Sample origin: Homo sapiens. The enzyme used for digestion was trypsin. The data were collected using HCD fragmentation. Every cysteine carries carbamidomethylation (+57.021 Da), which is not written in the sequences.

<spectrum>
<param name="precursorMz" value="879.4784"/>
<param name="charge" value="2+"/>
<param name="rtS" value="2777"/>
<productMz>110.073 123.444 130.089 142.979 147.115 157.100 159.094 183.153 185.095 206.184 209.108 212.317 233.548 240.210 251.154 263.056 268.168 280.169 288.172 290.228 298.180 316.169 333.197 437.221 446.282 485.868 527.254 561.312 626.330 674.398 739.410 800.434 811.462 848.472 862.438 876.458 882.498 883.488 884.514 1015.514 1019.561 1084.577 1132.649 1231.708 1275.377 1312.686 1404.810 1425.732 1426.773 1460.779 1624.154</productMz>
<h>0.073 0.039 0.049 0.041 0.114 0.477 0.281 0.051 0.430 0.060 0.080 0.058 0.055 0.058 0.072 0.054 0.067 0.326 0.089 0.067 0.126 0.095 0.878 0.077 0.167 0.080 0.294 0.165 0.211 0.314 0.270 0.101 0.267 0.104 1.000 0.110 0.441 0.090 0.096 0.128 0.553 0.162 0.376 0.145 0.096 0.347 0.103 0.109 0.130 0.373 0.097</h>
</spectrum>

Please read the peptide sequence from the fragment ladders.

Taking the precursor at m/z 879.4784 with its charge of 2+, we get a neutral mass of 1756.942 Da.

With water plus a proton (19.018) as the starting point, the y ladder from the C-terminus reads:
y1 147.115: +128.097 = K
y2 333.197: +186.082 = W
y3 446.282: +113.085 = L/I
y4 561.312: +115.030 = D
y5 674.398: +113.086 = L/I
y6 811.462: +137.064 = H
y7 882.498: +71.036 = A
y8 1019.561: +137.063 = H
y9 1132.649: +113.088 = L/I
y10 1231.708: +99.059 = V
y ion 1460.779: +229.071 = a gap that fits D + N (order open)
Last y ion to MH+: 297.17 = an open gap

b fragments, read from the N-terminus, starting with one proton (1.007):
b2 185.095: +184.088 = a gap that fits P + S (order open)
b3 298.180: +113.085 = L/I
b ion 527.254: +229.074 = a gap that fits D + N (order open)
b ion 626.330: +99.076 = V
b ion 739.410: +113.080 = L/I
b ion 1084.577: +345.167 = an open gap
b ion 1312.686: +228.109 = a gap that fits D + L/I, or E + V, or M + P (order open)
The last b ion falls 427.25 short of MH+ minus water, which corresponds to an open gap

What the steps support is [184.088 Da]L[229.074 Da]VLHAHLDLWK; they leave the rest open. Any L could be I.

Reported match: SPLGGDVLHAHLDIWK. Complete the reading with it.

- SP: calculated 184.085, observed 184.088
- GGD: calculated 229.070, observed 229.074
Whole peptide: calculated 1756.926 Da, measured 1756.942.

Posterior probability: 0.99
Matched peaks: 110.073 [Imm-H] | 130.089 [y1-NH3] | 147.115 [y1] | 157.100 [a2] | 159.094 [Imm-W] | 185.095 [b2] | 209.108 [internal HA] | 251.154 [internal LH] | 268.168 [internal PLG] | 280.169 [b3-H2O] | 298.180 [b3] | 316.169 [y2-NH3] | 333.197 [y2] | 437.221 [internal AHLD] | 446.282 [y3] | 527.254 [b6] | 561.312 [y4] | 626.330 [b7] | 674.398 [y5] | 739.410 [b8] | 811.462 [y6] | 882.498 [y7] | 1019.561 [y8] | 1084.577 [b11] | 1132.649 [y9] | 1231.708 [y10] | 1312.686 [b13] | 1460.779 [y13]